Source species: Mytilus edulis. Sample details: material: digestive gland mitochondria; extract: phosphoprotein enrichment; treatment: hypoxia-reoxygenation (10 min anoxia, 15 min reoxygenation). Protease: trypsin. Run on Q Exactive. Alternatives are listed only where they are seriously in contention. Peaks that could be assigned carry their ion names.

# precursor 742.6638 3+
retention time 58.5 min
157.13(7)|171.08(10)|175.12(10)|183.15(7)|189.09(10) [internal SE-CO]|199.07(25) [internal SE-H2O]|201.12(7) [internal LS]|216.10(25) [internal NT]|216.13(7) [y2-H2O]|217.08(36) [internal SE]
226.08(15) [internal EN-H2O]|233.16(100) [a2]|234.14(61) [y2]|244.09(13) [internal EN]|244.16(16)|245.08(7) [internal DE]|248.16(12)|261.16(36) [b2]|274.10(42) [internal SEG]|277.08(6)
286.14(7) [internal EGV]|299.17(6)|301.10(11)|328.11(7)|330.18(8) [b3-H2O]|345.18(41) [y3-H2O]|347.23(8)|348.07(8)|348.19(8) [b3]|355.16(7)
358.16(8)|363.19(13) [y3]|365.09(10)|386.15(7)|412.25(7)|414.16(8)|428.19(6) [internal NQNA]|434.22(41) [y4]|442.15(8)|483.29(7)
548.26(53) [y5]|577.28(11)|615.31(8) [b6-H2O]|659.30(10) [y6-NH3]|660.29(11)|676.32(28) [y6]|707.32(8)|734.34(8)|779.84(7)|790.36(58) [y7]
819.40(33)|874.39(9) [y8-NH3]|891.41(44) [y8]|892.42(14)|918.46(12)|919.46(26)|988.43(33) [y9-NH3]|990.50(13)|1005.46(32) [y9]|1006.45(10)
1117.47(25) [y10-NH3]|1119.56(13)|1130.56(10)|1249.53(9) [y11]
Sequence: FLSEGVENTDENTNQNAESK - confident, 99%
Precursor mass error: -1.1 ppm
Share of listed intensity explained: 70%
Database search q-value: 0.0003
From protein: Armadillo repeat-containing domain-containing protein (MEDL_34993, A0A8S3SIK3)
Residues: 114-133
Order not fixed by the main ion series: F1-L2, E4-T9, D10-E11, S19-K20
Probably mixed in: C[+57.0215]GM[+15.9949]EAVIEDDVTK [z=2] - 248.16 = y2 | 347.23 = y3 | 365.09 = b3 | 577.28 = y5 | 819.40 = y7